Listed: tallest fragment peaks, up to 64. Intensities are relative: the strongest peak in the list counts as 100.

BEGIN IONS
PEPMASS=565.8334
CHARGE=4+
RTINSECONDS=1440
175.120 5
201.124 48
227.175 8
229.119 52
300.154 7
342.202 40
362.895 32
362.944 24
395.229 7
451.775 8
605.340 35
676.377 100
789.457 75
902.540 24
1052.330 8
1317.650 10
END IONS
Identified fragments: y5 (676.377) | y6 (789.457) | b10-H2O++ (605.340) | y7 (902.540) | y7++ (451.775) | internal LI (227.175) | y6++ (395.229)
Candidate: KPLQLKEIYNMLITHKYK, probability 60%

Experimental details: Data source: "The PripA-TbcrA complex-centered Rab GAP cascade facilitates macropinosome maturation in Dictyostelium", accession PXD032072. Sample source (organism): Dictyostelium discoideum. The study identifies the PripA-TbcrA complex acting as a Rab GAP cascade during macropinosome maturation in Dictyostelium. Proteins bound to PripA-GFP were pulled down with anti-GFP beads, separated by SDS-PAGE, and each lane was cut into three slices for LC-MS/MS. Proteins were proteolysed with trypsin. Fragmentation was carried out by HCD, with Q Exactive as the instrument.